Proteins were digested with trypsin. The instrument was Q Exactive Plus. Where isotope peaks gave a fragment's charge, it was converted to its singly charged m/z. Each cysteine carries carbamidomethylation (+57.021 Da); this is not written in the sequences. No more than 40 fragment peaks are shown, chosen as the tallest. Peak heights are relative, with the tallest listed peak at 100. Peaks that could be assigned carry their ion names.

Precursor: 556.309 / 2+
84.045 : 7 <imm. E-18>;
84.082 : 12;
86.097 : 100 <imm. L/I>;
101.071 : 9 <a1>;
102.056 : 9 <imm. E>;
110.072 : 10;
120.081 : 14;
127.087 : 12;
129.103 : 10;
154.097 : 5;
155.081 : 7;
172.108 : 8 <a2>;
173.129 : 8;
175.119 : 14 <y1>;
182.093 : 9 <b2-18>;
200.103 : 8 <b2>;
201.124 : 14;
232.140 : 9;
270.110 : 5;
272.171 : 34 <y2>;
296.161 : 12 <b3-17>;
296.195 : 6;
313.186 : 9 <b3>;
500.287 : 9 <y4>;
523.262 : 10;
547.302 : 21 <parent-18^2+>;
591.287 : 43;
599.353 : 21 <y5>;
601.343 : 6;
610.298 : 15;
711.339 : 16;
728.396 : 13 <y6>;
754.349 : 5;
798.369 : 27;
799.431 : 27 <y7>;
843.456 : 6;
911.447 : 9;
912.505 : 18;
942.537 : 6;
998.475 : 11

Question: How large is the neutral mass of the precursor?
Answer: The m/z less the proton mass (1.00728), all multiplied by 2, is 1110.603 Da.

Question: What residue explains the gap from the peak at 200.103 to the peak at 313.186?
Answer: Gap: 113.083 | Match: leucine or isoleucine (L/I) | Residue mass: 113.084

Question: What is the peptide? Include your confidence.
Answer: QALAEVVEPR [almost certain]

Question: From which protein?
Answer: Cell division protein FtsA (ftsA, P47203), residues 291 to 300.

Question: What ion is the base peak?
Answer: The peak at m/z 86.097 is the ion imm. L/I, which here means the immonium ion of leucine or isoleucine.